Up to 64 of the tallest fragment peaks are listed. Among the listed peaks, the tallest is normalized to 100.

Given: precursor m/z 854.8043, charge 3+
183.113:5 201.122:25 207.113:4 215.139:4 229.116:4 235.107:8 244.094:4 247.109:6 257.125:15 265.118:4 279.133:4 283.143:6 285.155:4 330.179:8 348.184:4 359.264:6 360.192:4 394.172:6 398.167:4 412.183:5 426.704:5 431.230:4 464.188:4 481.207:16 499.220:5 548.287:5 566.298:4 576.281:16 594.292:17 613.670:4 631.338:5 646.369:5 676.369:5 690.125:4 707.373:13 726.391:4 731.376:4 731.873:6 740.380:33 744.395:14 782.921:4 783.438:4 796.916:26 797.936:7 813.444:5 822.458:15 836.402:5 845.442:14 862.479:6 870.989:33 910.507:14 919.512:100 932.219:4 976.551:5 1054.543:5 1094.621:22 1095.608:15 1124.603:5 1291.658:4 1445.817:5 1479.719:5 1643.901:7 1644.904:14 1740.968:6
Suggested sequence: ISFYTLPPPTHTLPTHLSAEIVK [90%]
Modifications: none
Chemical formula: C121H188N28O33
Error: +0.7 ppm
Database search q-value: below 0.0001
From protein: Guanine nucleotide-binding protein-like 3-like protein (Gnl3l, Q6PGG6)
Location: 391-413
Taxon: Mus musculus
Order not fixed by the main ion series: I1-S2, F3-L6, P9-T10, H11-L13, P14-L17, S18-E20, I21-K23
Matched peaks: y17^2 919.512, y16^2 870.989, b2 201.122, y10 1094.621, b5-18 594.292, y15^2 822.458, y17-18^2 910.507, b6-18 707.373, internal SF 235.107, b3-18 330.179, y15 1643.901, internal FYT-18 394.172, internal YT-18 247.109, y16-17^2 862.479, y3 359.264, y16 1740.968, internal SFYT 499.220, internal FYT 412.183, b2-18 183.113, y6 646.369, y15-18^2 813.444, y13 1445.817, internal TL 215.139, internal SF-28 207.113, internal SFY 398.167, internal YT 265.118

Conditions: This sample is of Mus musculus origin. Anti-Anks3 immunoprecipitation with Protein G magnetic beads; SDS-PAGE, 75 kDa band excised, in-gel reduction, alkylation and trypsin digestion; nanoACQUITY C18 nanoLC, Orbitrap HCD MS/MS, label-free quantitation, triplicate injections. Experimental condition: strain: Pkd1 flox/flox; Pax8rtTA; TetOCre; material: primary kidney cell culture; extract: anti-Anks3 immunoprecipitate, 75 kDa gel band. Proteins were digested with trypsin. Data acquired on Q Exactive Plus.